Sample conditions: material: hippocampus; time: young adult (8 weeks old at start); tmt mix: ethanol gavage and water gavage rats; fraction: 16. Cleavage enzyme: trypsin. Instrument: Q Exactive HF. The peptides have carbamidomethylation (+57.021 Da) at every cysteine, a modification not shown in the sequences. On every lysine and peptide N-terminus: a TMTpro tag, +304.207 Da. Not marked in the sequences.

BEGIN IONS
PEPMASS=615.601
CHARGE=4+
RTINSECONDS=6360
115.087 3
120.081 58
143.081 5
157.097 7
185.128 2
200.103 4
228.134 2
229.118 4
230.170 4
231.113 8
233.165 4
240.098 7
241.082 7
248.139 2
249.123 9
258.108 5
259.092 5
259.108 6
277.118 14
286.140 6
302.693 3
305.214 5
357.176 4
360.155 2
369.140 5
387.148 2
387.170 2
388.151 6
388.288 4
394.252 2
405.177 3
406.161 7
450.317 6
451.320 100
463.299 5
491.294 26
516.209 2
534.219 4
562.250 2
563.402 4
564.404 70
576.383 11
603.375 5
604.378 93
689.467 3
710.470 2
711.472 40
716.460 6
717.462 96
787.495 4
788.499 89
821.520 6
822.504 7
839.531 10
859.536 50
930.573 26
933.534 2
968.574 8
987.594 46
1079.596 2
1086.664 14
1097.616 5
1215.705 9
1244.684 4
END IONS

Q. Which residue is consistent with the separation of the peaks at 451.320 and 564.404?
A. Difference 113.084, in line with leucine or isoleucine (L/I) (residue mass 113.084).

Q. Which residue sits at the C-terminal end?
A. K, that is, lysine.

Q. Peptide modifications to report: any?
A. No reportable modification.

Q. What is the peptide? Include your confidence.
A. WLLAAAGVEFEEQFLK
Posterior probability: 99%

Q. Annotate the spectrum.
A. 451.320 y1 | 564.404 y2 | 711.472 y3 | 839.531 y4 | 968.574 y5 | 1097.616 y6 | 1244.684 y7 | 491.294 b1 | 604.378 b2 | 717.462 b3 | 788.499 b4 | 859.536 b5 | 930.573 b6 | 987.594 b7 | 1086.664 b8 | 1215.705 b9 | 821.520 y4-H2O | 822.504 y4-NH3 | 1079.596 y6-H2O | 463.299 a1 | 576.383 a2 | 689.467 a3 | 115.087 internal AA-CO | 143.081 internal AA | 157.097 internal GV | 185.128 internal LA | 200.103 internal AAG | 228.134 internal AGV | 229.118 internal VE | 240.098 internal EQ-H2O | 241.082 internal EE-H2O | 249.123 internal EF-CO | 258.108 internal EQ | 259.092 internal EE | 259.108 internal EF-H2O | 277.118 internal EF | 286.140 internal GVE | 357.176 internal AGVE | 369.140 internal EEQ-H2O | 387.148 internal EEQ | 388.151 internal EFE-H2O | 405.177 internal EQF | 406.161 internal EFE | 534.219 internal FEEQ | 120.081 imm(F) | 305.214 cleaved tag

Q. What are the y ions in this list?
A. y1, y2, y3, y4, y5, y6 and y7.